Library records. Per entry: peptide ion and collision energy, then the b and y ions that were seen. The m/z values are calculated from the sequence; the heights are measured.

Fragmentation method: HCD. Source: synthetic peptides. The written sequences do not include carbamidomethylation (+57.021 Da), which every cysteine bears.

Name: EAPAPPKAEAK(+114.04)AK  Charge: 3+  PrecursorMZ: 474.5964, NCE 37
147.1128:4 "y1"
201.0870:5 "b2"
218.1499:5 "y2"
430.2534:9 "y7++"
460.2878:6 "y3"
478.7798:39 "y8++"
527.3062:100 "y9++"
531.3250:13 "y4"
562.8248:6 "y10++"
611.3511:3 "y11++"
660.3675:9 "y5"
731.4046:23 "y6"
859.4996:8 "y7"
956.5524:23 "y8"
1053.6051:3 "y9"

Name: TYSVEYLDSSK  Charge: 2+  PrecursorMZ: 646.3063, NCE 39
147.1128:28 "y1"
234.1448:38 "y2"
265.1183:100 "b2"
321.1768:99 "y3"
352.1503:21 "b3"
436.2038:89 "y4"
451.2187:13 "b4"
549.2878:59 "y5"
712.3512:70 "y6"
841.3938:59 "y7"
940.4622:24 "y8"
1027.4943:71 "y9"

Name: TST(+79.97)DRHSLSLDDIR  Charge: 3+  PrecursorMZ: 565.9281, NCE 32
175.1190:9 "y1"
189.0870:7 "b2"
288.2030:100 "y2"
389.6476:2 "b6++"
403.2299:10 "y3"
433.1636:7 "b7++"
489.7057:2 "b8++"
518.2569:14 "y4"
606.3282:7 "y10++"
631.3409:14 "y5"
663.8417:15 "y11++"
704.7906:5 "b12++"
718.3730:44 "y6"
778.2880:2 "b6"
831.4570:10 "y7"
918.4891:6 "y8"
1055.5480:2 "y9"

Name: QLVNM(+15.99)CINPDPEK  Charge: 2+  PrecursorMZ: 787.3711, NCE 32
147.1128:13 "y1"
242.1499:28 "b2"
276.1554:7 "y2"
341.2183:15 "b3"
373.2082:100 "y3"
488.2351:10 "y4"
585.2878:75 "y5"
602.2966:5 "b5"
617.2656:10 "y10++"
699.3308:38 "y6"
812.4149:14 "y7"
972.4455:33 "y8"
1233.5238:23 "y10"
1332.5923:15 "y11"

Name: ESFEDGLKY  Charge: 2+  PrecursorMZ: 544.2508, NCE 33
182.0812:42 "y1"
217.0819:13 "b2"
310.1761:100 "y2"
364.1503:5 "b3"
423.2602:7 "y3"
436.2134:6 "y7++"
480.2816:42 "y4"
595.3086:68 "y5"
608.2198:1 "b5"
665.2413:1 "b6"
724.3512:57 "y6"
871.4196:28 "y7"
958.4517:12 "y8"

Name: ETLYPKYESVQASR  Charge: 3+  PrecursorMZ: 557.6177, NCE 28
175.1190:2 "y1"
231.0975:5 "b2"
231.1270:2 "y4++"
262.1510:4 "y2"
280.6612:2 "y5++"
333.1881:15 "y3"
344.1816:3 "b3"
461.2467:44 "y4"
534.2776:11 "y9++"
560.3151:6 "y5"
582.8040:100 "y10++"
647.3471:12 "y6"
664.3357:26 "y11++"
720.8777:12 "y12++"
771.4016:2 "y13++"
776.3897:6 "y7"
939.4531:14 "y8"
1067.5480:2 "y9"
1111.5306:1 "b9"
1164.6007:2 "y10"

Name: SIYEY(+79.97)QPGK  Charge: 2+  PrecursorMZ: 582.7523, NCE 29
147.1128:1 "y1"
201.1234:23 "b2"
204.1343:2 "y2"
301.1870:25 "y3"
364.1867:3 "b3"
429.2456:2 "y4"
482.6942:46 "y7++"
539.2363:1 "y8++"
672.2753:32 "y5"
801.3179:26 "y6"
964.3812:100 "y7"

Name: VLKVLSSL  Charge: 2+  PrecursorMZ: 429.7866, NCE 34
132.1019:81 "y1"
213.1598:40 "b2"
219.1339:67 "y2"
306.1660:11 "y3"
341.2547:49 "b3"
419.2500:8 "y4"
440.3231:24 "b4"
518.3184:4 "y5"
553.4072:7 "b5"
640.4392:11 "b6"
646.4134:100 "y6"
727.4713:10 "b7"
759.4974:39 "y7"